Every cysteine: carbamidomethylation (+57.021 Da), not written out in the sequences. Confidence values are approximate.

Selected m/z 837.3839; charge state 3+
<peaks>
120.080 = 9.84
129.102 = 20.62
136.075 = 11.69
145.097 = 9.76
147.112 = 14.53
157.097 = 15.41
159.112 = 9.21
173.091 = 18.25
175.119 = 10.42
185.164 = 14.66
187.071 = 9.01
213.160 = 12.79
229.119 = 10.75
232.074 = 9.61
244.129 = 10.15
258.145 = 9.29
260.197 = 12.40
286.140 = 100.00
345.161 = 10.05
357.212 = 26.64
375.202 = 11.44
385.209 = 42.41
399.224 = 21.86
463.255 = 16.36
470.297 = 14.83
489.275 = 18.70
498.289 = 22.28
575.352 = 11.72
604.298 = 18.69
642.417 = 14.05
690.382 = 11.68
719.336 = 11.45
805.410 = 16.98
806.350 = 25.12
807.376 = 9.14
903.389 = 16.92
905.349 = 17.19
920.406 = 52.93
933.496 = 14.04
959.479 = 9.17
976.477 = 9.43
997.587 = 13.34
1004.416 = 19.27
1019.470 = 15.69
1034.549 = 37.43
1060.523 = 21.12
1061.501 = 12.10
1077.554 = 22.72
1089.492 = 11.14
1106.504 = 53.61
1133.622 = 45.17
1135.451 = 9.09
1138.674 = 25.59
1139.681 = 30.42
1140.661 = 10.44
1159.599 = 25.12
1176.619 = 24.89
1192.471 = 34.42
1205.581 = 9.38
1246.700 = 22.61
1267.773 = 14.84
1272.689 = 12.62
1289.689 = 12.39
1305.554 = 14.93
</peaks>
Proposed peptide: YMN(deam)GHSDVVMGLVSVNSDDLNSR - 90%
Modified residues: deamidation on N3 | Elemental formula: C103H164N30O39S2 | Calculated mass: 2509.1213 Da | Explained intensity: 31% | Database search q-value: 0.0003 | Organism: Mus musculus | Observed mass: 2509.130 Da
Fragment matches: 136.075 [Imm-Y] | 175.119 [y1] | 357.212 [GLVS internal] | 489.275 [y4] | 604.298 [y5] | 719.336 [y6] | 806.350 [y7] | 903.389 [y8-NH3] | 905.349 [b8] | 920.406 [y8] | 1004.416 [b9] | 1019.470 [y9] | 1089.492 [y10-NH3] | 1106.504 [y10] | 1135.451 [b10] | 1192.471 [b11] | 1205.581 [y11] | 1305.554 [b12]

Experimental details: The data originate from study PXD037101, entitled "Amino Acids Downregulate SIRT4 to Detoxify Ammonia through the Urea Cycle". Species of origin: Mus musculus. Conditions of this sample: material: liver; extract: carbamyl-lysine peptide immunoenrichment. Digested with trypsin. MS2 spectra: HCD, acquired on Orbitrap Fusion Lumos.